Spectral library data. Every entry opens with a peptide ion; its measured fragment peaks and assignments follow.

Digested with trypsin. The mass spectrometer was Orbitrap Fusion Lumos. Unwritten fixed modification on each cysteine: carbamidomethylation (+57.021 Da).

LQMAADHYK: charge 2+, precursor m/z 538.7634
835.374 [1000] y7
242.150 [461] b2
704.333 [375] y6
131.118 [367]
473.218 [285] y8-H2O(2+)
447.235 [248] y3
473.710 [193] y8-NH3(2+)
946.408 [190] y8-NH3
225.123 [170] b2-NH3
689.269 [169]
526.206 [163]
633.298 [149] y5
310.176 [116] y2
498.209 [105]
411.220 [99]
817.365 [99] y7-H2O
1041.480 [84]
661.274 [83]
562.261 [65] y4
301.129 [62] internal HY
208.097 [62]
963.432 [51] y8
558.232 [48]
143.117 [45]
110.071 [45] imm(H)
129.102 [44] y1-H2O
927.411 [44]
324.131 [40] internal ADH
395.167 [39] internal AADH
147.113 [38] y1
214.155 [37] a2
136.075 [34] imm(Y)
373.190 [34] b3
637.241 [34]
253.093 [33] internal DH
805.339 [32]
367.168 [30]
530.241 [29]
352.672 [28] y6(2+)
707.279 [28]
213.098 [27]
686.324 [27] y6-H2O
906.377 [25]
615.288 [23] y5-H2O
318.631 [22]
708.408 [22]
197.128 [21]
167.081 [21]
273.135 [20] internal HY-CO
491.278 [20]
101.071 [19] imm(Q)
184.107 [18]
130.086 [18] y1-NH3
800.311 [17]
314.116 [17]
544.248 [17] y4-H2O
260.105 [17] internal QM
487.192 [16] internal ADHY
292.167 [16] y2-H2O
416.157 [16] internal DHY
175.118 [16]
175.090 [15]
609.247 [15]
643.276 [14]
Assignment confidence: confident

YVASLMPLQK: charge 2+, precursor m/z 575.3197
235.144 [1000] a2
485.307 [810] y4
887.500 [803] y8
136.076 [687] imm(Y)
263.139 [324] b2
816.463 [225] y7
616.349 [170] y5
339.202 [134] internal PLQ
873.513 [106]
769.315 [104]
120.081 [100]
757.398 [84]
254.149 [83] internal ASL-H2O
275.171 [80] y2
258.143 [79] y2-NH3
902.528 [70]
334.177 [68] b3
249.159 [68]
298.212 [67]
622.275 [62]
147.112 [55] y1
729.439 [54] y6
278.152 [52]
403.200 [44] b4-H2O
468.281 [43] y4-NH3
240.133 [43]
219.149 [43]
986.570 [43] y9
774.445 [42]
528.324 [41]
868.383 [38]
272.160 [37] internal ASL
129.102 [36] y1-H2O
228.170 [32]
211.144 [31] internal PL
175.118 [31]
297.643 [27]
557.308 [25]
730.429 [25]
702.416 [25]
388.255 [24] y3
467.299 [24] y4-H2O
247.144 [24]
643.351 [23]
185.128 [23]
373.257 [23]
391.237 [23]
110.071 [22]
502.295 [22]
649.365 [21]
130.086 [20] y1-NH3
870.474 [20] y8-NH3
856.479 [19]
470.243 [19] internal MPLQ
327.203 [18]
316.130 [18]
183.149 [17] internal PL-CO
357.212 [17]
102.054 [17]
446.273 [17]
421.209 [16] b4
815.506 [16]
613.334 [16]
741.398 [16]
Assignment confidence: confident